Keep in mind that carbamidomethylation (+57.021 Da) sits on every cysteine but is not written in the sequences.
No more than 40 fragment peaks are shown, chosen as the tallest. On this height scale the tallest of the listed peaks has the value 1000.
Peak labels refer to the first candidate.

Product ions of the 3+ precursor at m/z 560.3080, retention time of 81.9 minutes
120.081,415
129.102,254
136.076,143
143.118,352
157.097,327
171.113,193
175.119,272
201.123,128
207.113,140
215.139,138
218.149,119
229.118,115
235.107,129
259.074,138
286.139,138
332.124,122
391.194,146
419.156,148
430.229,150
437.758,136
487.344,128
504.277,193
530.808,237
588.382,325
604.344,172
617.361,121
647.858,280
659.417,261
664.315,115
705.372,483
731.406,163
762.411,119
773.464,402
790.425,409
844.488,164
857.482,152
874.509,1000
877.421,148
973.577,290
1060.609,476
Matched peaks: 175.12 (y1 +R) | 588.38 (y5) | 659.42 (y6 +A) | 773.46 (y7 +N) | 874.51 (y8 +T) | 437.76 (y8²⁺) | 973.58 (y9 +V) | 1060.61 (y10 +S) | 530.81 (y10²⁺) | 604.34 (y11²⁺ +F) | 647.86 (y12²⁺ +S) | 705.37 (y13²⁺ +D) | 790.43 (y15²⁺ +GI) | 157.10 (b2 +VG) | 857.48 (y8-NH3) | 129.10 (a2) | 143.12 (int GI-CO) | 171.11 (int GI) | 201.12 (int VT) | 207.11 (int SF-CO) | 229.12 (int ID) | 235.11 (int SF) | 286.14 (int GID) | 120.08 (imm. F)
Candidates:
1. VGIDSFSVTNATALKR (high)
Chemical formula: C73H123N21O24 | Bonds covered: 12 of 15 | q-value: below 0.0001 | Neutral mass: 1677.902 Da | Order not fixed by the main ion series: T12-K15
Likely interfering peptide: EM[+15.9949]LNILSER, charge 2, m/z 560.79; its peaks: 391.19 (y3) | 504.28 (y4) | 617.36 (y5) | 731.41 (y6) | 844.49 (y7)

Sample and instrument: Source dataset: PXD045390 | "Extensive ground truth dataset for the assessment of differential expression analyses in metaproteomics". Digestion was done with trypsin. The instrument was Orbitrap Exploris 480, and the fragmentation method was HCD.